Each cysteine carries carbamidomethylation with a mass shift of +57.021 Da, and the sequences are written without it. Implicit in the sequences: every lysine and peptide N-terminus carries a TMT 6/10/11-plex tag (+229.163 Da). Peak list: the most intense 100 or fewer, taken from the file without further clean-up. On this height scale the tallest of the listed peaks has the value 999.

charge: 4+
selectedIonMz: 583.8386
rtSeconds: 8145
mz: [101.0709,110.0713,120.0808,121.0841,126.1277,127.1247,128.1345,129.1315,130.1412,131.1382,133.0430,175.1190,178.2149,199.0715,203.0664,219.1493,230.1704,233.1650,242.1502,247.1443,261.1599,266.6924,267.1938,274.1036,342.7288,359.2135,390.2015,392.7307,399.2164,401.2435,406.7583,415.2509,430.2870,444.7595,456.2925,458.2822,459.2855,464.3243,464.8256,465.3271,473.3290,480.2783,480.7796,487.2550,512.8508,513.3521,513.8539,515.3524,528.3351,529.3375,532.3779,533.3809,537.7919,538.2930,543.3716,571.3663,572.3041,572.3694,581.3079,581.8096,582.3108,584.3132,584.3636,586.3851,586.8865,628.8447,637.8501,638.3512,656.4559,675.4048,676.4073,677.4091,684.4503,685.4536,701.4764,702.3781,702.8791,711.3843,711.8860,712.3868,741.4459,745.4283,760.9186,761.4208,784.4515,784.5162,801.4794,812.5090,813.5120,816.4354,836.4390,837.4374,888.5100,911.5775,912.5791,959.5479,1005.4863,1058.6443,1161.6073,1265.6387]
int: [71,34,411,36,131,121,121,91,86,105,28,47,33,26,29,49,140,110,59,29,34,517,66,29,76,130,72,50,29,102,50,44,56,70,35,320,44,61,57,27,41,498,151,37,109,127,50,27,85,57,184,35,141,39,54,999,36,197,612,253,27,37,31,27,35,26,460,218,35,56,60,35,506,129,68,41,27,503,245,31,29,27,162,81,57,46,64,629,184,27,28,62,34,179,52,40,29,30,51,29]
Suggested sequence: EVLLQVFLSDASPGDKR, probability 99%
Modified residues: only the fixed ones | Molecular formula: C99[13C]8H176N24[15N]2O31 | Monoisotopic mass: 2331.3204 Da | Error: +2.1 ppm | Intensity explained: 86% | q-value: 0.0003 | Measured neutral mass: 2331.325 Da | Stretches of unproven order: P13-D15
What each peak is:
- imm Q, 101.0709
- imm F, 120.0808
- imm F iso1, 121.0841
- reporter ion, 126.1277
- reporter ion, 127.1247
- reporter ion, 128.1345
- reporter ion, 129.1315
- reporter ion, 130.1412
- reporter ion, 131.1382
- y1, 175.1190
- int. SD, 203.0664
- int. VF-CO, 219.1493
- whole tag, 230.1704
- int. FL-CO, 233.1650
- int. LQ, 242.1502
- int. VF, 247.1443
- int. FL, 261.1599
- y2^2, 266.6924
- y2^2 iso1, 267.1938
- int. SDA, 274.1036
- b1, 359.2135
- y5-NH3^2, 392.7307
- y5^2, 401.2435
- a2, 430.2870
- y6^2, 444.7595
- b2, 458.2822
- b2 iso1, 459.2855
- y7^2, 480.2783
- y7^2 iso1, 480.7796
- y2-NH3, 515.3524
- y2, 532.3779
- y2 iso1, 533.3809
- y8^2, 537.7919
- y8^2 iso1, 538.2930
- a3, 543.3716
- b3, 571.3663
- y9-H2O^2, 572.3041
- b3 iso1, 572.3694
- y9^2, 581.3079
- y9^2 iso1, 581.8096
- y9^2 iso2, 582.3108
- y10-H2O^2, 628.8447
- y10^2, 637.8501
- y10^2 iso1, 638.3512
- a4, 656.4559
- b4, 684.4503
- b4 iso1, 685.4536
- y11-H2O^2, 702.3781
- y11-H2O^2 iso1, 702.8791
- y11^2, 711.3843
- y11^2 iso1, 711.8860
- y11^2 iso2, 712.3868
- y12^2, 760.9186
- y12^2 iso1, 761.4208
- y5-NH3, 784.4515
- a5, 784.5162
- y5, 801.4794
- b5, 812.5090
- b5 iso1, 813.5120
- y13-NH3^2, 816.4354
- y6, 888.5100
- b6, 911.5775
- b6 iso1, 912.5791
- y7, 959.5479
- b7, 1058.6443
- y9, 1161.6073

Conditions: Origin (species): Felis catus. Protease for the digest: trypsin. The spectra were recorded on Orbitrap Fusion Lumos.